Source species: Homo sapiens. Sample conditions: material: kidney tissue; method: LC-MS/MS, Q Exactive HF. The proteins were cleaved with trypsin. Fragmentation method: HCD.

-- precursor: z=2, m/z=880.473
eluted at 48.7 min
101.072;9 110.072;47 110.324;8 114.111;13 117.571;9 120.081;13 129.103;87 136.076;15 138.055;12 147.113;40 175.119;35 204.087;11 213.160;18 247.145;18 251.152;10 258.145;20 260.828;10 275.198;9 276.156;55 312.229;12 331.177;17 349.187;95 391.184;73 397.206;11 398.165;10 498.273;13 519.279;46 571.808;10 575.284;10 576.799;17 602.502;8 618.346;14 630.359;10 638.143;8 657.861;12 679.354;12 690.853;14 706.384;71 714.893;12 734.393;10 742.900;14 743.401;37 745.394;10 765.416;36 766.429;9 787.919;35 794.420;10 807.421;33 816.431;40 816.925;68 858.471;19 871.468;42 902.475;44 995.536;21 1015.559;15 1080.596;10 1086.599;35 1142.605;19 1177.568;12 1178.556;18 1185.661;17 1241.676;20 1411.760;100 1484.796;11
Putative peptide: KGYPEVALHFVKDEK [near certain]
Modifications: none
Chemical formula: C82H126N20O23
Calculated monoisotopic mass: 1758.9305 Da
Intensity explained: 75%
Cleavages seen: 14 of 14
Protein: Coatomer subunit alpha (COPA, P53621)
Stretches of unproven order: none
Identified fragments: immonium H = 110.072 | immonium F = 120.081 | y1-18 = 129.103 | immonium Y = 136.076 | y1 = 147.113 | FV internal = 247.145 | LH internal = 251.152 | y2-18 = 258.145 | y2 = 276.156 | b3-18 = 331.177 | b3 = 349.187 | y3 = 391.184 | PEVA internal = 397.206 | b9^2 = 498.273 | y4 = 519.279 | b10^2 = 571.808 | b5 = 575.284 | y5 = 618.346 | y11^2 = 657.861 | y12^2 = 706.384 | b13-17^2 = 734.393 | b13^2 = 742.900 | b7 = 745.394 | y6 = 765.416 | y13^2 = 787.919 | b14^2 = 807.421 | y14^2 = 816.431 | b8 = 858.471 | parent-18^2 = 871.468 | y7 = 902.475 | b9 = 995.536 | y8 = 1015.559 | y9 = 1086.599 | b10 = 1142.605 | y10 = 1185.661 | b11 = 1241.676 | y12 = 1411.760 | b13 = 1484.796